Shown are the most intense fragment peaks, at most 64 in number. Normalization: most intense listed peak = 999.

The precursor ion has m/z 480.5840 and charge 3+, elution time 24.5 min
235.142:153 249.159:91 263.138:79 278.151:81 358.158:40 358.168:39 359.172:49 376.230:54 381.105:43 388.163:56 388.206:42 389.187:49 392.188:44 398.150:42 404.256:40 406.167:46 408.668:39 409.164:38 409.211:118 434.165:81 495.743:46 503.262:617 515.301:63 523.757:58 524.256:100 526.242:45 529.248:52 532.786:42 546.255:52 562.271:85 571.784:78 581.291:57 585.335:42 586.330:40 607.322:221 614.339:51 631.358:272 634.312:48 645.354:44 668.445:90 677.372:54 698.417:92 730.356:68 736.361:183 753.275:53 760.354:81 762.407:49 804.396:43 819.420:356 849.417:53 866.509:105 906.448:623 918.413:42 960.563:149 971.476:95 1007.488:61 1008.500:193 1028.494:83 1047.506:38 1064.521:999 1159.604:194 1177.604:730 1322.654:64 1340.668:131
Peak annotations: 235.142 [a2], 263.138 [b2], 278.151 [y2], 389.187 [y3-NH3], 495.743 [y9-NH3(2+)], 503.262 [y4], 523.757 [y10-H2O(2+)], 524.256 [y10-NH3(2+)], 614.339 [y5-NH3], 631.358 [y5], 762.407 [y6], 819.420 [y7], 906.448 [y8], 1007.488 [y9], 1047.506 [y10-NH3], 1064.521 [y10], 1159.604 [y11-H2O], 1177.604 [y11], 1322.654 [y12-H2O], 1340.668 [y12]
Suggested sequence: VYLGTSGMKPQMK
Chance of being right: 99%
Modifications: none; Elemental formula: C63H106N16O18S2; Cleavages seen: 10 of 12; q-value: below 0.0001; Taxon: Caulobacter vibrioides; Observed mass: 1438.730 Da; Peptide ends: one end was not made by the enzyme; Stretches of unproven order: P10-Q11, M12-K13

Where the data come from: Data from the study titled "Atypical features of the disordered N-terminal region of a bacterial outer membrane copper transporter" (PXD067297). This sample is of Caulobacter vibrioides NA1000 origin. Conditions of this sample: strain: NA1000; medium: PYE. Proteolysis: trypsin. Data acquired on timsTOF Pro.